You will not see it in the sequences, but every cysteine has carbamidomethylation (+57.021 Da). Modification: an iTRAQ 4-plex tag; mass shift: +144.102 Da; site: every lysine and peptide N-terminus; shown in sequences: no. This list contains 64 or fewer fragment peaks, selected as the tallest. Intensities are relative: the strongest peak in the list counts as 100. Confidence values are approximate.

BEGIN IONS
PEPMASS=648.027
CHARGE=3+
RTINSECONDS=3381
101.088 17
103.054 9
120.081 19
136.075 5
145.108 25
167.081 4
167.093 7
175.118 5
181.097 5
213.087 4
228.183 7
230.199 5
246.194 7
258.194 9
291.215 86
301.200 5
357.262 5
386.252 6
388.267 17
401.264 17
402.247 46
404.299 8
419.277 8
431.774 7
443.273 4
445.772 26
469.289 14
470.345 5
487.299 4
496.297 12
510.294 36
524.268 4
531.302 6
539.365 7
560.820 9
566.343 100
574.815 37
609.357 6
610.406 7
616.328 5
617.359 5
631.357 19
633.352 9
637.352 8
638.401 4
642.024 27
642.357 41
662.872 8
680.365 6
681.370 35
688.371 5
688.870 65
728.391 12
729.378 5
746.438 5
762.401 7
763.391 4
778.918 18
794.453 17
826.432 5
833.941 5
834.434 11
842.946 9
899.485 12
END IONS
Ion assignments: y3 566.343, y1 291.215, b9++ 688.870, y2-NH3 402.247, p-NH3+++ 642.357, b7++ 574.815, b6++ 510.294, y4 681.370, p-H2O+++ 642.024, b5++ 445.772, tag ion 145.108, Imm-F 120.081, b8++ 631.357, y10++ 778.918, y2-H2O 401.264, y5 794.453, b3-H2O 469.289, y9++ 728.391, y11-NH3++ 834.434, b1 258.194, y11++ 842.946, int(QTMK) 633.352, y8++ 662.872, y2 419.277, b10++ 762.401, b2 386.252, a1 230.199, y11-H2O++ 833.941, b11++ 826.432, b3 487.299
Peptide call: LQTMKEELDFQK
Match confidence: 0.99
Mods: only the fixed ones; Chemical formula: C78[13C]9H144N19[15N]3O25S; Calculated monoisotopic mass: 1941.0607 Da; Share of listed intensity explained: 76%; Species: Homo sapiens; Order taken from the database: none

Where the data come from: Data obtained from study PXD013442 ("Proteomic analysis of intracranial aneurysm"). Sample origin: Homo sapiens. The enzyme used for digestion was trypsin. Instrument: LTQ Orbitrap; fragmentation: HCD.